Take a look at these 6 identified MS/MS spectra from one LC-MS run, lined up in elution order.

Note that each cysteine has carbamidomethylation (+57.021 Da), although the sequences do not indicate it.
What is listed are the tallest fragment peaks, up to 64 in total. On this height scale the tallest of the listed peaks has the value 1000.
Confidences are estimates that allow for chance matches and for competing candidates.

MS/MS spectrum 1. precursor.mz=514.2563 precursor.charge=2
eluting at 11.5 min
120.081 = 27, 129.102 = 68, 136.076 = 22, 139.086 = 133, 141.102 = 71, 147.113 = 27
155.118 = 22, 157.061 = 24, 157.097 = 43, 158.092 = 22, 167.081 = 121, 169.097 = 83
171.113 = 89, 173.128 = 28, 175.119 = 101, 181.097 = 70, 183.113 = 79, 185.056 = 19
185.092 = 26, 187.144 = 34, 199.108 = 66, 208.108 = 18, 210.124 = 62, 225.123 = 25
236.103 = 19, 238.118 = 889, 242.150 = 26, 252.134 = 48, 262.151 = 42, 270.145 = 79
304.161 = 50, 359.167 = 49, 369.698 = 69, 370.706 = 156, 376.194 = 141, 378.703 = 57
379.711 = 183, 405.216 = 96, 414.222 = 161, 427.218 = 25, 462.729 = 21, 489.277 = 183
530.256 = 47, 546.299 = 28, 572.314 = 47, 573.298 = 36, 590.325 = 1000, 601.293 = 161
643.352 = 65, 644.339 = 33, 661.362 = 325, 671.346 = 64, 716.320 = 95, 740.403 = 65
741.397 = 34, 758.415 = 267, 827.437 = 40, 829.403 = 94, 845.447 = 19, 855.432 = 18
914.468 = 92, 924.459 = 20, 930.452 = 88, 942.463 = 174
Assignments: 175.119 = y1, 304.161 = y2, 530.256 = y4, 601.293 = y5, 716.320 = y6, 829.403 = y7, 930.452 = y8, 199.108 = b2, 427.218 = b4, 158.092 = y1-17, 181.097 = b2-18, 171.113 = a2
Proposed sequence: PTLDAPEER
Certainty: highly likely, 90%

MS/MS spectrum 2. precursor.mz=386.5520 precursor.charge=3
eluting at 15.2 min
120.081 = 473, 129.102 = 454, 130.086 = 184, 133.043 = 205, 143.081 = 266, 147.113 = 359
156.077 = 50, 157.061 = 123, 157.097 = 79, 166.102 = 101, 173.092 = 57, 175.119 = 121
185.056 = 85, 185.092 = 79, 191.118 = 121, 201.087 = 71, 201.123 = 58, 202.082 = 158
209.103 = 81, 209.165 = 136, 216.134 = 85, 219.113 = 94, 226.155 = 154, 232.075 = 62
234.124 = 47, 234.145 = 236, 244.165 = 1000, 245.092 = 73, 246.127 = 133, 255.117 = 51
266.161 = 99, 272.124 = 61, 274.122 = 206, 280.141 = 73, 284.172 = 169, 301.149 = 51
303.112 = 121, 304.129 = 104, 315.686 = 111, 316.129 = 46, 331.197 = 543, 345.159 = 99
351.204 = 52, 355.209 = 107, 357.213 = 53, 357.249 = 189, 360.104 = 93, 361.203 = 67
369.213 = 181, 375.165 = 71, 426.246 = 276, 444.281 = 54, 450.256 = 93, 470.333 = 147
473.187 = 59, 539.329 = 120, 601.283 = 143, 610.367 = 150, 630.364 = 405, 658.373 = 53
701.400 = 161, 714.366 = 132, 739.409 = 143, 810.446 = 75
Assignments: 147.113 = y1, 234.145 = y2, 331.197 = y3, 166.102 = y3^2, 444.281 = y4, 357.213 = b3, 601.283 = b5, 714.366 = b6, 129.102 = y1-18, 130.086 = y1-17, 216.134 = y2-18, 157.097 = y3-18^2, 360.104 = internal DED, 473.187 = internal DEDL
Proposed sequence: LKDEDLLPSK
Certainty: almost certain, 99%
Another precursor seems to contribute: AACLLPK, charge 2, m/z 386.72; its peaks: 143.081 = b2, 244.165 = y2, 303.112 = b3, 357.249 = y3, 470.333 = y4, 630.364 = y5, 701.400 = y6

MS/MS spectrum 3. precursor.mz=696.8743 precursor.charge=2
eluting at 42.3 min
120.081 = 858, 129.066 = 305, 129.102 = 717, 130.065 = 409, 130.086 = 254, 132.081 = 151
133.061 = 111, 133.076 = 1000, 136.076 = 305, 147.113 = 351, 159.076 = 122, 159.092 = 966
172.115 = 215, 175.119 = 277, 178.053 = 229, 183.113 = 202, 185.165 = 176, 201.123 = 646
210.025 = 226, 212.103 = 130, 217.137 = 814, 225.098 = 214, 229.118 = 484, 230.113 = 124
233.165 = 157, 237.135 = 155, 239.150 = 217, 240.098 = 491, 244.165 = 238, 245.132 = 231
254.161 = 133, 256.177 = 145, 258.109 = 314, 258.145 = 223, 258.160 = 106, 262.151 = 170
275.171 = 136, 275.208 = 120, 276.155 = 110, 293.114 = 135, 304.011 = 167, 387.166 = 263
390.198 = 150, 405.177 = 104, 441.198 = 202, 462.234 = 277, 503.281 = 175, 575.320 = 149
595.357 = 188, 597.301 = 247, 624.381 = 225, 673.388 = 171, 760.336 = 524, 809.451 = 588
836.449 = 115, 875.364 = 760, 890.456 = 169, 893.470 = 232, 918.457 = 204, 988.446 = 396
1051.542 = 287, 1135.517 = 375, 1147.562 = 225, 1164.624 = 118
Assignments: 147.113 = y1, 275.171 = y2, 390.198 = y3, 503.281 = y4, 673.388 = y6, 836.449 = y7, 893.470 = y8, 1051.542 = y10, 1164.624 = y11, 229.118 = b2, 890.456 = b9, 129.102 = y1-18, 130.086 = y1-17, 258.145 = y2-17, 201.123 = a2, 136.076 = immonium Y
Proposed sequence: EVIGTGYGILDQK
Certainty: almost certain, 99%

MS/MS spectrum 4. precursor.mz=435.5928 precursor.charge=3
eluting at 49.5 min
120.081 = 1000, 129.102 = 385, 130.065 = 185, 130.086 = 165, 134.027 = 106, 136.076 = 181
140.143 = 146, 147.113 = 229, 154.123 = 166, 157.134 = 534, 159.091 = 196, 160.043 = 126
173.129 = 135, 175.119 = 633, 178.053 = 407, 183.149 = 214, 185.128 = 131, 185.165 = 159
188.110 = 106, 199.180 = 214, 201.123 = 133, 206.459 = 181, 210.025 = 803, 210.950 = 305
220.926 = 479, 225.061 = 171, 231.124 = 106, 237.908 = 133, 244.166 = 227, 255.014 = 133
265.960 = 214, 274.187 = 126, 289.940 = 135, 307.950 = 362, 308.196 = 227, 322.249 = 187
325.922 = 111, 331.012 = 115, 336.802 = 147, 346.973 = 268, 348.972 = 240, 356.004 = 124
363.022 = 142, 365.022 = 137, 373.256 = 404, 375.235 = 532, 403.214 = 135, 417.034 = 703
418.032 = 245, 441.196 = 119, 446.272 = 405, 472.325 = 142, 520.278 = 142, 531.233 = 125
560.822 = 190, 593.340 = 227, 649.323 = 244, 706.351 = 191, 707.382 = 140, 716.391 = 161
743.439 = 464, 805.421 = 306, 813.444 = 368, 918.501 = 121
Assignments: 175.119 = y1, 274.187 = y2, 373.256 = y3, 472.325 = y4, 716.391 = y6, 813.444 = y7, 560.822 = y10^2, 185.128 = b2, 157.134 = a2
Proposed sequence: AIPPIPDEVVVR
Certainty: almost certain, 99%
Another precursor seems to contribute: KHPEVDVLINFASLR, charge 4, m/z 435.25; its peaks: 375.235 = y3, 446.272 = y4, 593.340 = y5, 706.351 = b6, 707.382 = y6, 805.421 = b7, 918.501 = b8

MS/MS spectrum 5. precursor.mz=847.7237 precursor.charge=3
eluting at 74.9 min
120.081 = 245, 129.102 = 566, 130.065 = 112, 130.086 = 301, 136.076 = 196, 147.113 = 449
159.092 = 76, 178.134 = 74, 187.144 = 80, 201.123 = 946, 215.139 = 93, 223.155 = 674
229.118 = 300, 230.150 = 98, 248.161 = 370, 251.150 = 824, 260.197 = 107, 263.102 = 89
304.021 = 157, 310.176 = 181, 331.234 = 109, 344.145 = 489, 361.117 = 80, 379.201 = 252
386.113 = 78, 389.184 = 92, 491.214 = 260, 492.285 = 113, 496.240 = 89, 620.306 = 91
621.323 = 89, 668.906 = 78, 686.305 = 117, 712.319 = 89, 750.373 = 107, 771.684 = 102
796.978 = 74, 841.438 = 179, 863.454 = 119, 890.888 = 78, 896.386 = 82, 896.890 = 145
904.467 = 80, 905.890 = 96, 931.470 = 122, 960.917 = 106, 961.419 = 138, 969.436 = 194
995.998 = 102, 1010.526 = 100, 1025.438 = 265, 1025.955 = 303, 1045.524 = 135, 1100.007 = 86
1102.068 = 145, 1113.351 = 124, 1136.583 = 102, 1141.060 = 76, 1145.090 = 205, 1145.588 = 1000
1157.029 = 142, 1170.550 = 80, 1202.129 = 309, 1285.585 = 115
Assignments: 147.113 = y1, 248.161 = y2, 379.201 = y3, 492.285 = y4, 621.323 = y5, 750.373 = y6, 863.454 = y7, 1010.526 = y8, 1170.550 = y9, 1285.585 = y10, 969.436 = y15^2, 1157.029 = y18^2, 771.684 = y18^3, 229.118 = b2, 344.145 = b3, 491.214 = b4, 686.305 = b11^2, 896.386 = b14^2, 960.917 = b15^2, 1025.438 = b16^2, 129.102 = y1-18, 130.086 = y1-17, 230.150 = y2-18, 201.123 = a2, 263.102 = internal DF, 120.081 = immonium F, 896.890 = b14^2+i, 961.419 = b15^2+i
Proposed sequence: DIDFLKEEEHDCFLEEIMTK
Certainty: almost certain, 99%

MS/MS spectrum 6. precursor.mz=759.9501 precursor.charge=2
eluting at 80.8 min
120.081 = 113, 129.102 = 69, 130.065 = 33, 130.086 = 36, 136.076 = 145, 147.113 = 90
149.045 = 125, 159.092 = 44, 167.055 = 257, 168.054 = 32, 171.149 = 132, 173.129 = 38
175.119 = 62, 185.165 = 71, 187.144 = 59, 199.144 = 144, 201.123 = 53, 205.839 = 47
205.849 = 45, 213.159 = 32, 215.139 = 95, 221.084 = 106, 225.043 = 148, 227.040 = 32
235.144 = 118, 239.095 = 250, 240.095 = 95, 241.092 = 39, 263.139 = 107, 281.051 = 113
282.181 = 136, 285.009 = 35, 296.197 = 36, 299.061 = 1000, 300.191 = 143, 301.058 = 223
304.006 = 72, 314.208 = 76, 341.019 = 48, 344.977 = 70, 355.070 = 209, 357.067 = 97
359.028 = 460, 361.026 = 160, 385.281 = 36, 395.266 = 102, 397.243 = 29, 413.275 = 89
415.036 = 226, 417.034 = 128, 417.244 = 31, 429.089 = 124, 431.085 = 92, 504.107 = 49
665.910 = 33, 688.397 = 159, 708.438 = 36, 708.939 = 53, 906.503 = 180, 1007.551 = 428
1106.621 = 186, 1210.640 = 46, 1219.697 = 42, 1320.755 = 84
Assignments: 175.119 = y1, 417.244 = y3, 688.397 = y6, 906.503 = y8, 1007.551 = y9, 1106.621 = y10, 1219.697 = y11, 1320.755 = y12, 199.144 = b2, 300.191 = b3, 413.275 = b4, 282.181 = b3-18, 395.266 = b4-18, 171.149 = a2, 385.281 = a4, 296.197 = internal VTL-18, 314.208 = internal VTL, 120.081 = immonium F
Proposed sequence: VVTLVTFAGTLLER
Certainty: almost certain, 99%

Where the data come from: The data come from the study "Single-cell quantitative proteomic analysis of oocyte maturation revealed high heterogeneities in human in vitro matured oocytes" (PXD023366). Origin (species): Homo sapiens. Sample details: material: oocyte (single cell); time: metaphase II; treatment: in vivo maturation. Protein cleavage by trypsin. The mass spectrometer used was Q Exactive HF, with HCD as the fragmentation method.